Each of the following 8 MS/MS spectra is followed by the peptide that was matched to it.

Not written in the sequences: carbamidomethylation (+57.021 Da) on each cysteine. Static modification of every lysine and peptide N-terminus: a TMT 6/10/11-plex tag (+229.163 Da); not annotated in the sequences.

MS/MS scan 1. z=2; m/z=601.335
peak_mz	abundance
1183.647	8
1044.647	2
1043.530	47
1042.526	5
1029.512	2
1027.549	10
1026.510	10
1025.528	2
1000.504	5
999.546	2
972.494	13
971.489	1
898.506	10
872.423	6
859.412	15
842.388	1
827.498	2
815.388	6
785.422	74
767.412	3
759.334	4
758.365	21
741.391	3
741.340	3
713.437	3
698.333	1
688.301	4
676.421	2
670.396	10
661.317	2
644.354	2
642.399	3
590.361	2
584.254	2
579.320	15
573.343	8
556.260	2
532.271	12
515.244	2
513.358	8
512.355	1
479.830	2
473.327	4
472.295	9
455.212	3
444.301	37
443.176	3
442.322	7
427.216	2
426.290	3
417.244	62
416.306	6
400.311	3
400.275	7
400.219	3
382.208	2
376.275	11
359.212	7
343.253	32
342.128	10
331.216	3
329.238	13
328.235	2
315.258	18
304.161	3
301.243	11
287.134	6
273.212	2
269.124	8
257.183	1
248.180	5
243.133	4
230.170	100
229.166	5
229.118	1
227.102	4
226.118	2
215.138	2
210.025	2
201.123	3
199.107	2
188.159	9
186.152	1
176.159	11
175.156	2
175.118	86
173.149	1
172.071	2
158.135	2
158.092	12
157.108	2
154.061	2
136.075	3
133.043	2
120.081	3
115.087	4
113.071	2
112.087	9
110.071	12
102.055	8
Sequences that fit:
1. LTPEDIER 99%
Molecular formula: C49[13C]4H89N12[15N]O18 | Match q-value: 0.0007 | Species: Nematostella vectensis
Peak labels: imm. E at 102.055, imm. R-NH3 at 112.087, y(1)-H2O at 157.108, y(1)-NH3 at 158.092, y(1) at 175.118, internal-TP at 199.107, internal-DI-CO at 201.123, internal-IE-CO at 215.138, internal-PE at 227.102, internal-DI at 229.118, tag ion at 230.170, internal-IE at 243.133, y(2)-NH3 at 287.134, y(2) at 304.161, a(1) at 315.258, internal-PED at 342.128, b(1) at 343.253, y(3)-NH3 at 400.219, a(2) at 416.306, y(3) at 417.244, b(2)-H2O at 426.290, internal-TPED at 443.176, b(2) at 444.301, internal-PEDI at 455.212, a(3) at 513.358, y(4)-NH3 at 515.244, y(4) at 532.271, internal-PEDIE at 584.254, a(4) at 642.399, y(5) at 661.317, b(4) at 670.396, y(6)-NH3 at 741.340, y(6) at 758.365, b(5)-H2O at 767.412, b(5) at 785.422, y(7)-NH3 at 842.388, y(7) at 859.412, b(6) at 898.506, a(7) at 999.546, b(7) at 1027.549

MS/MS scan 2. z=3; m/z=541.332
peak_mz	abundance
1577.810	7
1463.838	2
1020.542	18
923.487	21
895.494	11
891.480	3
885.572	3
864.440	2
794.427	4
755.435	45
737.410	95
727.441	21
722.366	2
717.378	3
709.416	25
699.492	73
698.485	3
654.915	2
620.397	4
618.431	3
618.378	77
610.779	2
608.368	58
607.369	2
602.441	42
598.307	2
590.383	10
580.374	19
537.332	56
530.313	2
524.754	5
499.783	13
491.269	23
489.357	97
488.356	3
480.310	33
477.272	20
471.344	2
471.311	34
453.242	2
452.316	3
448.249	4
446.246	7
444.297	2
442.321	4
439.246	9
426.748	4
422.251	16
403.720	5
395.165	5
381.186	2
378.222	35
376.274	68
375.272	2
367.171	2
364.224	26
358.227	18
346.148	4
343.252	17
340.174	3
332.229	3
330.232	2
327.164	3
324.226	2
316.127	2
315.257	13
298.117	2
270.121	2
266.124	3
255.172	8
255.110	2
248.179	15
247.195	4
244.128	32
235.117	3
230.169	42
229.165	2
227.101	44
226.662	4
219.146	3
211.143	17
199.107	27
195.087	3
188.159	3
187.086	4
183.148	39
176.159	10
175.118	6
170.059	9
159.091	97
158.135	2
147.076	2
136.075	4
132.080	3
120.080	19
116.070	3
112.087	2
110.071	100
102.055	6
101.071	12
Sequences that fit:
1. IHGAEWPLLK 99%
Molecular formula: C72[13C]8H126N16[15N]2O17 | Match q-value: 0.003
Peak labels: imm. E at 102.055, imm. H at 110.071, imm. W at 159.091, internal-PL-CO at 183.148, internal-HG at 195.087, internal-PL at 211.143, tag ion at 230.169, internal-HGA at 266.124, internal-EW-H2O at 298.117, a(1) at 315.257, internal-EW at 316.127, internal-PLL at 324.226, b(1) at 343.252, y(1) at 376.274, internal-HGAE at 395.165, a(2) at 452.316, b(6)-H2O^2 at 453.242, y(2)-H2O at 471.344, b(2) at 480.310, y(2) at 489.357, b(3) at 537.332, a(4) at 580.374, y(3) at 602.441, b(4) at 608.368, y(4) at 699.492, a(5) at 709.416, b(5) at 737.410, y(5) at 885.572, a(6) at 895.494, b(6) at 923.487, b(7) at 1020.542

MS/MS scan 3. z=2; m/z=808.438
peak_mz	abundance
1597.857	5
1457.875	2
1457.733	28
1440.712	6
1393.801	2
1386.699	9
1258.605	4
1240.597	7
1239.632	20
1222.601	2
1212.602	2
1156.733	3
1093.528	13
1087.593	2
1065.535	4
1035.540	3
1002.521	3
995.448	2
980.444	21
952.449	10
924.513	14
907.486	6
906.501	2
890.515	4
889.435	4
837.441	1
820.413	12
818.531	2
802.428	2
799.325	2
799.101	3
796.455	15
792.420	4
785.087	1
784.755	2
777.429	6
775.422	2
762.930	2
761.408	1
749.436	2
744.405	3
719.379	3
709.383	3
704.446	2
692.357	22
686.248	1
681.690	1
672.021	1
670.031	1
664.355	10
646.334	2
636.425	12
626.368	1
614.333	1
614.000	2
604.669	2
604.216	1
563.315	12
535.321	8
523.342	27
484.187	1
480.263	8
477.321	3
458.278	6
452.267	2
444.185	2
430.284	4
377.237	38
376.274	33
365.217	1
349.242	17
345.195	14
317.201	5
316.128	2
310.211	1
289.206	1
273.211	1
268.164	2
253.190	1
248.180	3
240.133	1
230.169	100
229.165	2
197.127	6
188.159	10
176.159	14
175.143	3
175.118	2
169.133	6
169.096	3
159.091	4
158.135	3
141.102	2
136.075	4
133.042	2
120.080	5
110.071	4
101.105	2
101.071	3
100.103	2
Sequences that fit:
1. FWEQCIFK 99%
Molecular formula: C72[13C]8H116N14[15N]2O17S | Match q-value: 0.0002
Peak labels: imm. Q at 101.071, imm. F at 120.080, imm. C(cam) at 133.042, imm. W at 159.091, tag ion at 230.169, internal-WE at 316.128, a(1) at 349.242, y(1) at 376.274, b(1) at 377.237, internal-WEQ at 444.185, y(2) at 523.342, a(2) at 535.321, b(2) at 563.315, internal-WEQC at 604.216, y(3) at 636.425, b(3) at 692.357, a(4) at 792.420, y(4) at 796.455, b(4) at 820.413, y(5)-NH3 at 907.486, y(5) at 924.513, a(5) at 952.449, b(5) at 980.444, y(6)-H2O at 1035.540, a(6) at 1065.535, b(6) at 1093.528, a(7) at 1212.602, y(7) at 1239.632, b(7) at 1240.597

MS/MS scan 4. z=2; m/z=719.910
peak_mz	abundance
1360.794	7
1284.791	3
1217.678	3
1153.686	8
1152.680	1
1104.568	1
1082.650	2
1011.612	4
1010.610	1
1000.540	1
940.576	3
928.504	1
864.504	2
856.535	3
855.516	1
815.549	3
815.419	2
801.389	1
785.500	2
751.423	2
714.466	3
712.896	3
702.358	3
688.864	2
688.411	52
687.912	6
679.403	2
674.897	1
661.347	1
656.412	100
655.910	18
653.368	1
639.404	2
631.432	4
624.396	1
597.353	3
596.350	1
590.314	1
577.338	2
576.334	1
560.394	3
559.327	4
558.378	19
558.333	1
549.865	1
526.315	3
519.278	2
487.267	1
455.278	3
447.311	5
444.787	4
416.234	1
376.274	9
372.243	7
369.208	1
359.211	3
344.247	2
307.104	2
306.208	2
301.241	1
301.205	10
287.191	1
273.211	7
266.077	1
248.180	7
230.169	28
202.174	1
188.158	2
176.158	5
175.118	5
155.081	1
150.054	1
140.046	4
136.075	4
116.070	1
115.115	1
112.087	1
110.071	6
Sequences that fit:
1. AAM[Oxidation]AAM[Oxidation]ALAK 90%
Molecular formula: C56[13C]8H113N13[15N]2O17S2 | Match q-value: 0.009 | Species: Nematostella vectensis
Peak labels: tag ion at 230.169, a(1) at 273.211, b(1) at 301.205, a(2) at 344.247, b(2) at 372.243, y(1) at 376.274, y(2) at 447.311, b(3)-CH4SO at 455.278, b(3) at 519.278, b(4)-CH4SO at 526.315, y(3) at 560.394, b(4) at 590.314, b(5)-CH4SO at 597.353, y(4) at 631.432, b(5) at 661.347, precursor-CH4SO^2 at 687.912, y(5)-CH4SO at 714.466, y(6)-CH4SO at 785.500, b(7)-CH4SO at 815.419, b(8)-CH4SO at 928.504

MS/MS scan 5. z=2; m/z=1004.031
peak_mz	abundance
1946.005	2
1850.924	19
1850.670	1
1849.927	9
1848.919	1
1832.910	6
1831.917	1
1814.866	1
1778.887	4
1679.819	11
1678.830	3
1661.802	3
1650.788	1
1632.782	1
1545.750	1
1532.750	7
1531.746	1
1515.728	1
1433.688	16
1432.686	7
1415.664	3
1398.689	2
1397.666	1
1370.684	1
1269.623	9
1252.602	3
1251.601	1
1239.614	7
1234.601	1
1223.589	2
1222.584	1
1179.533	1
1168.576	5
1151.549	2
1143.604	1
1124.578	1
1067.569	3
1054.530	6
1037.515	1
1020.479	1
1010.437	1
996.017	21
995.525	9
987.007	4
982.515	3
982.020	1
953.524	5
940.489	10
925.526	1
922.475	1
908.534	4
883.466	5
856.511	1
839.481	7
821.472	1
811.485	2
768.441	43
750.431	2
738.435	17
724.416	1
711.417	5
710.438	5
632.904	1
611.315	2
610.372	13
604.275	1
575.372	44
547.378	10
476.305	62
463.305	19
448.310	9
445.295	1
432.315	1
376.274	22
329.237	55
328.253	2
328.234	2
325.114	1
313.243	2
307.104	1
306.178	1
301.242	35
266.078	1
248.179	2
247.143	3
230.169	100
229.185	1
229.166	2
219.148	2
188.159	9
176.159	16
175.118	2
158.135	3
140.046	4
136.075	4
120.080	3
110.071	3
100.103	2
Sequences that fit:
1. VFVYTNNGDGTFSK 99%
Molecular formula: C86[13C]8H141N19[15N]2O27 | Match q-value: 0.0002 | Species: Nematostella vectensis
Peak labels: imm. F at 120.080, imm. Y at 136.075, internal-FV-CO at 219.148, tag ion at 230.169, internal-FV at 247.143, a(1) at 301.242, b(1) at 329.237, y(1) at 376.274, y(2)-H2O at 445.295, a(2) at 448.310, y(2) at 463.305, b(2) at 476.305, a(3) at 547.378, b(3) at 575.372, y(3) at 610.372, a(4) at 710.438, y(4) at 711.417, b(4) at 738.435, y(5)-H2O at 750.431, y(5) at 768.441, a(5) at 811.485, b(5)-H2O at 821.472, b(5) at 839.481, y(6) at 883.466, y(7)-H2O at 922.475, a(6) at 925.526, y(7) at 940.489, b(6) at 953.524, y(8) at 1054.530, b(7) at 1067.569, b(8) at 1124.578, y(9)-NH3 at 1151.549, y(9) at 1168.576, b(9)-NH3 at 1222.584, b(9) at 1239.614, y(10)-H2O at 1251.601, y(10)-NH3 at 1252.602, y(10) at 1269.623, y(11)-NH3 at 1415.664, y(11) at 1432.686, y(12) at 1531.746, y(13)-NH3 at 1661.802, y(13) at 1678.830

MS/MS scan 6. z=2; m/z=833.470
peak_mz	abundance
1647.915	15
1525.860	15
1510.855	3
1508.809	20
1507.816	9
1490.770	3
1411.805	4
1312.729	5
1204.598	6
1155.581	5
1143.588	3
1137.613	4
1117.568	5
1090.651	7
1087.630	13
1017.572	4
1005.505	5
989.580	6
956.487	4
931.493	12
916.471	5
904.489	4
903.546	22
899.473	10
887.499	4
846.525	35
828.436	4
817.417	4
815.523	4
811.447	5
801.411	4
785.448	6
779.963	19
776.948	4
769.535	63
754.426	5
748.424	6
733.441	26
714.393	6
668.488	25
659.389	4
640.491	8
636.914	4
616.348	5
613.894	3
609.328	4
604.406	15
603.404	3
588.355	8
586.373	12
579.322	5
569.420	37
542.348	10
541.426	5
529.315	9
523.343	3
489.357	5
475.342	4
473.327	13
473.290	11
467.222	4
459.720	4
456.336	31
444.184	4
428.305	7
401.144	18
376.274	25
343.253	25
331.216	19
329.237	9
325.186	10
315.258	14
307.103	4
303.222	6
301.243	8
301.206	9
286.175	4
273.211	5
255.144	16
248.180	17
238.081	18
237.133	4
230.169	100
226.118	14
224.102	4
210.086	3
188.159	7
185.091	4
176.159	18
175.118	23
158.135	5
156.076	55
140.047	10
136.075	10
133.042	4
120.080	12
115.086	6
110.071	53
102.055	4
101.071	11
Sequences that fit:
1. AIDQMQINFK 90%
Molecular formula: C69[13C]8H126N16[15N]2O20S | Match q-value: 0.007 | Species: Nematostella vectensis
Peak labels: imm. Q at 101.071, imm. F at 120.080, tag ion at 230.169, a(1) at 273.211, b(1) at 301.206, y(1) at 376.274, y(2) at 523.343, b(3) at 529.315, y(4)-NH3 at 733.441, b(6) at 916.471, y(7) at 1137.613, b(8) at 1143.588

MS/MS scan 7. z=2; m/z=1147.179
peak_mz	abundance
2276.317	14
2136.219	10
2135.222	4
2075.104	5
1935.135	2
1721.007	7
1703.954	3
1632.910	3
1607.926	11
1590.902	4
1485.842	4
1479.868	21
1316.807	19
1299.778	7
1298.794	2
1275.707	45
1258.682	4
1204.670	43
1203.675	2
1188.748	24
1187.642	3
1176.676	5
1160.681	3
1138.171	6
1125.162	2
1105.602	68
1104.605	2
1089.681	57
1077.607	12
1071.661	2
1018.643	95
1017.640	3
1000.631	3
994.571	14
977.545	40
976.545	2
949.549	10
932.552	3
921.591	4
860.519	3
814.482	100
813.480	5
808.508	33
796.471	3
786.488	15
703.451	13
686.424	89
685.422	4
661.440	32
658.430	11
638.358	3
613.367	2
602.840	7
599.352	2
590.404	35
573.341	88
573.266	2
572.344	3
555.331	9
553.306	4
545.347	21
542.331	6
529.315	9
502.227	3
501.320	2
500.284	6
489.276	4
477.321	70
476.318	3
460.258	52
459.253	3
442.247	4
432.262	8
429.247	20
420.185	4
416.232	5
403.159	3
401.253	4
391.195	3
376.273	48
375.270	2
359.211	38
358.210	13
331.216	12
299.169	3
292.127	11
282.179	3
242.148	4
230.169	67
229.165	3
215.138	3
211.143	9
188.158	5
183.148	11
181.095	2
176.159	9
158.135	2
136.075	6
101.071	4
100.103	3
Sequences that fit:
1. ETLLQYQVAPIFAITK 99%
Molecular formula: C103[13C]8H179N21[15N]2O28 | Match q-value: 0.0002 | Species: Nematostella vectensis
Peak labels: imm. Q at 101.071, imm. Y at 136.075, internal-PI-CO at 183.148, internal-PI at 211.143, internal-TL at 215.138, tag ion at 230.169, internal-LQ at 242.148, internal-API at 282.179, internal-QY at 292.127, internal-QVA at 299.169, a(1) at 331.216, internal-PIF at 358.210, b(1) at 359.211, y(1) at 376.273, internal-YQV at 391.195, internal-QYQ at 420.185, internal-APIF at 429.247, a(2) at 432.262, b(2)-H2O at 442.247, b(2) at 460.258, y(2) at 477.321, internal-PIFAI at 542.331, y(8)^2 at 545.347, b(3)-H2O at 555.331, b(3) at 573.341, y(3) at 590.404, a(4) at 658.430, y(4) at 661.440, b(4) at 686.424, a(5) at 786.488, b(5)-H2O at 796.471, y(5) at 808.508, b(5) at 814.482, y(6) at 921.591, a(6) at 949.549, b(6) at 977.545, y(7)-H2O at 1000.631, y(7) at 1018.643, y(8)-H2O at 1071.661, a(7) at 1077.607, y(8) at 1089.681, b(7) at 1105.602, precursor-H2O^2 at 1138.171, a(8) at 1176.676, b(8)-NH3 at 1187.642, y(9) at 1188.748, b(8) at 1204.670, b(9)-NH3 at 1258.682, b(9) at 1275.707, y(10)-H2O at 1298.794, y(10)-NH3 at 1299.778, y(10) at 1316.807, y(11) at 1479.868, b(11) at 1485.842, y(12)-NH3 at 1590.902, y(12) at 1607.926, b(12) at 1632.910, b(13) at 1703.954, y(13) at 1721.007, y(15) at 1935.135

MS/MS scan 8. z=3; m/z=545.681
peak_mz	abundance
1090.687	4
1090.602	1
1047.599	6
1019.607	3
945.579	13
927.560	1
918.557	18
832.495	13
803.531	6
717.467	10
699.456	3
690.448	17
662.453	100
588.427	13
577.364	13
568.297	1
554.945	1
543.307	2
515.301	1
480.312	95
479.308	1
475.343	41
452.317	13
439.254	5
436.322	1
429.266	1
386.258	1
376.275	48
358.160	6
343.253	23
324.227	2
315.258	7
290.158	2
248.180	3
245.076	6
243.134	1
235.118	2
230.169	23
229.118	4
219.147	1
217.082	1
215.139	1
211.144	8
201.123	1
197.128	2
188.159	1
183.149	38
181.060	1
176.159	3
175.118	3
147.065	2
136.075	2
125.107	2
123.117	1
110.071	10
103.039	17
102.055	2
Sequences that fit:
1. IHPILDELVK 99%
Molecular formula: C71[13C]8H133N15[15N]2O19 | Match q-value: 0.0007 | Species: Nematostella vectensis
Peak labels: imm. E at 102.055, imm. H at 110.071, internal-PI-CO at 183.149, internal-LD-CO at 201.123, internal-PI at 211.144, internal-EL-CO at 215.139, internal-DE-CO at 217.082, internal-LD at 229.118, tag ion at 230.169, internal-HP at 235.118, internal-EL at 243.134, internal-DE at 245.076, a(1) at 315.258, internal-PIL at 324.227, b(1) at 343.253, internal-LDE at 358.160, y(1) at 376.275, internal-PILD at 439.254, a(2) at 452.317, y(2) at 475.343, b(2) at 480.312, b(7)-H2O^2 at 515.301, internal-PILDE at 568.297, b(3) at 577.364, y(3) at 588.427, a(4) at 662.453, b(4) at 690.448, y(4)-H2O at 699.456, y(4) at 717.467, b(5) at 803.531, y(5) at 832.495, b(6) at 918.557, y(6)-H2O at 927.560, y(6) at 945.579, a(7) at 1019.607, b(7) at 1047.599

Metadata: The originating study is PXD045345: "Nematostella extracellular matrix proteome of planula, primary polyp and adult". Species sampled: Nematostella vectensis. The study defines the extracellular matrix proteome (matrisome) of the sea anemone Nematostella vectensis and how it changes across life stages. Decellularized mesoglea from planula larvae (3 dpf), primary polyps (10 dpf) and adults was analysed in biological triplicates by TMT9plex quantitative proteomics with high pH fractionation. Digested with trypsin. Which instrument? Q Exactive.